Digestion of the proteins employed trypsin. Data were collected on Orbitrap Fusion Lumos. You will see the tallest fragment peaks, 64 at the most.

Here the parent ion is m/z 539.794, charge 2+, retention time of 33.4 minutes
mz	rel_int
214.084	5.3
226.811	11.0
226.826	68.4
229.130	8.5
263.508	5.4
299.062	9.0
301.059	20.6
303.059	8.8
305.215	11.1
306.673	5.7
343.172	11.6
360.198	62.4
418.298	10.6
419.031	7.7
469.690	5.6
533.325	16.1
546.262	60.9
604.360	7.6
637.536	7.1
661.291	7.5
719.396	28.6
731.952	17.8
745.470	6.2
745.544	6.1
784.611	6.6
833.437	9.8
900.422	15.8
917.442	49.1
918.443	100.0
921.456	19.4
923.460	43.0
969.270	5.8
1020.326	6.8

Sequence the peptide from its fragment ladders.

The precursor's neutral mass is 1077.573 Da, given m/z 539.794 and charge 2+.

y series, C-terminal end first, starting from the mass of water plus a proton (19.018):
y ion 360.198: +341.180 = an unread stretch
y ion 546.262: +186.064 = perhaps W, or A + D, or E + G (order unknown)
y ion 661.291: +115.029 = possibly D
What is left from the last y ion to MH+: 417.29 = L/I with the terminal +304.21

From a start of one proton (1.007), the b ions read from the N-terminal end:
b1 418.298: +417.291 = L/I with the terminal +304.21
b2 533.325: +115.027 = possibly D
b3 604.360: +71.035 = A
b4 719.396: +115.036 = D
b5 833.437: +114.041 = N
Difference between MH+ less water and the last b ion: 227.13 = perhaps A + R, or L/I + N, or Q + V (order unknown)

Reading, N- to C-terminus: (+304.21)-L[115.027]ADN[227.13] (unresolved stretches are given as masses). Any L could be I.

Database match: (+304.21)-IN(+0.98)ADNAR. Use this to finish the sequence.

- N(+0.98): calculated 115.027, observed 115.027
- AR: calculated 227.138, observed 227.13
Peptide mass: 1077.574 Da (calculated).

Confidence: 0.95
Other candidates: (+304.21)-LN(+0.98)ADNAR (confidence 0.05)
Explained peaks for the first candidate: y2-NH3 = 229.130; intact tag = 305.215; y3-NH3 = 343.172; y3 = 360.198; b1 = 418.298; b2 = 533.325; y5 = 546.262; b3 = 604.360; y6 = 661.291; b4 = 719.396; b5 = 833.437